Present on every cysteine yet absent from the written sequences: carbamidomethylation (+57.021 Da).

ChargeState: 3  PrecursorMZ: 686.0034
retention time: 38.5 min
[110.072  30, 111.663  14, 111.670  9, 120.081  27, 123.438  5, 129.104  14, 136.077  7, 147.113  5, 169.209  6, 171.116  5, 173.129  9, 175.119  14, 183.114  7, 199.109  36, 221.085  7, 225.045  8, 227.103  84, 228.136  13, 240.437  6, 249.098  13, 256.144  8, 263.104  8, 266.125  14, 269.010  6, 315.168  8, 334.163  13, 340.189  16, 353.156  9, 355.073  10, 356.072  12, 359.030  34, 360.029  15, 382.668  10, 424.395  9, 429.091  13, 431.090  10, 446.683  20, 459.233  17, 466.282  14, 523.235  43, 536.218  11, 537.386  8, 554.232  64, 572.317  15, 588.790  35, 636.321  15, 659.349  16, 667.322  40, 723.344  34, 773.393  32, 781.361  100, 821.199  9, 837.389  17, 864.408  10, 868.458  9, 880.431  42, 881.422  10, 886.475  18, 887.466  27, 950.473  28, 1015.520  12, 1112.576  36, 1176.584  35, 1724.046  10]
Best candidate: HQSSNLNVPELNSINM[+15.9949]SR
Match probability: 0.99
Modified residues: oxidation on M16
Molecular formula: C83H138N28O31S
Share of listed intensity explained: 70%
Bond coverage: 12 of 17
From protein: Ran-binding protein 9 (RANBP9, Q96S59)
Residues: 532-549
Observed mass: 2054.988 Da
Fragment annotation:
  175.12 y1
  523.24 y4
  636.32 y5
  723.34 y6
  837.39 y7
  950.47 y8
  1176.58 y10
  588.79 y10++
  266.13 b2
  353.16 b3
  554.23 b5
  667.32 b6
  334.16 b6++
  781.36 b7
  880.43 b8
  459.23 y4-CH4SO
  572.32 y5-CH4SO
  659.35 y6-CH4SO
  773.39 y7-CH4SO
  886.48 y8-CH4SO
  1015.52 y9-CH4SO
  1112.58 y10-CH4SO
  249.10 b2-NH3
  536.22 b5-H2O
  382.67 b7-NH3++
  199.11 PE-CO internal
  227.10 PE internal
  228.14 NL internal
  315.17 SNL internal
  340.19 PEL internal
  110.07 imm. H

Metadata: The sample material stems from Homo sapiens. The protease here was trypsin. Fragmentation | HCD.